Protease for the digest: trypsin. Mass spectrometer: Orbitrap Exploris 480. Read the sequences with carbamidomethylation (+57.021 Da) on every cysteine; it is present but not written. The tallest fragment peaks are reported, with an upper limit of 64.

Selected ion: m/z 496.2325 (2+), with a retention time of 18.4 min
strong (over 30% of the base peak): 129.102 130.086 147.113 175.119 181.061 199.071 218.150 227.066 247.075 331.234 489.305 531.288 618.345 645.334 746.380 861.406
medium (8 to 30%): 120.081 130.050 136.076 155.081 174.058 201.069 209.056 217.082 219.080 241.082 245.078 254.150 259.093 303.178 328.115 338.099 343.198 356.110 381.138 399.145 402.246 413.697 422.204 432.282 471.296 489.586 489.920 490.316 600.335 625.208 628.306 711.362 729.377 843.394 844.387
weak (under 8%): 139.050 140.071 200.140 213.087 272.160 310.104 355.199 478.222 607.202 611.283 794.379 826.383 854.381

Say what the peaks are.
y1 147.113; y2 218.150; y3 331.234; y4 432.282; y5 489.305; y6 618.345; b2 245.078; y1-H2O 129.102; y1-NH3 130.086; y2-H2O 200.140; y5-H2O 471.296; y6-H2O 600.335; y7-H2O 729.377; b2-H2O 227.066; b3-H2O 356.110; a2 217.082; int GTL-H2O 254.150; int GTL 272.160; int GTLA 343.198

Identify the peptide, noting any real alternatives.
  EDEEGTLAK - near certain

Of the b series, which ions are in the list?
b2.

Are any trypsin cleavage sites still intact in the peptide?
It has none.

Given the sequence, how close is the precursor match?
Calculated m/z: 496.2326; error: -0.1 ppm.

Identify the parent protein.
Apolipoprotein C-II (A0A8C4D9U4), residues 42 to 50.